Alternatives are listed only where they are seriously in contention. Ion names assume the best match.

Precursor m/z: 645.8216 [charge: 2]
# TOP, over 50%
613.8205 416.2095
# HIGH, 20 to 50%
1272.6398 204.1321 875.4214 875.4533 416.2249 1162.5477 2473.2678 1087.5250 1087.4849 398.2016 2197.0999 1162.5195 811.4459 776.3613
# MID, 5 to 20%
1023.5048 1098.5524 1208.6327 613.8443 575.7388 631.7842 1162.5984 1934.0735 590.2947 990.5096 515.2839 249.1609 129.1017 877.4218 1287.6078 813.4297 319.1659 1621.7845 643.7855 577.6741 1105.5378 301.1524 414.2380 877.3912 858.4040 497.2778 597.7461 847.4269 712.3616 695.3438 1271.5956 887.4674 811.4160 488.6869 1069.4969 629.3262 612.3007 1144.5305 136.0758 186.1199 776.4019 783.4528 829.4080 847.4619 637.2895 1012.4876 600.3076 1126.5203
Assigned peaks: y2 +GK (204.1321), y3 +D (319.1659), y4 +P (416.2095), y8 (877.4218), y9 +L (990.5096), y10 +D (1105.5378), y11 +G (1162.5477), b3 +KGD (301.1524), b4 +L (414.2380), b5 +T (515.2839), b6 +N (629.3262), b7 +M(+15.99) (776.3613), b8 +V (875.4214), b10 +PD (1087.5250), b11 +G (1144.5305), y1-H2O (129.1017), y4-H2O (398.2016), y7-CH4SO (712.3616), y11-CH4SO (1098.5524), b5-H2O (497.2778), b6-NH3 (612.3007), b8-NH3 (858.4040), b10-H2O (1069.4969), b11-H2O (1126.5203)
Call: KGDLTNM(+15.99)VPDGK (confidence 99%)
Modified residues: oxidation on M7 | Formula: C53H91N15O20S | Mass error: +0.1 ppm | Cleavages seen: 11 of 11 | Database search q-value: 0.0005 | Order not fixed by the main ion series: none

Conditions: The proteins were cleaved with trypsin. Mass spectrometer used: Q Exactive HF.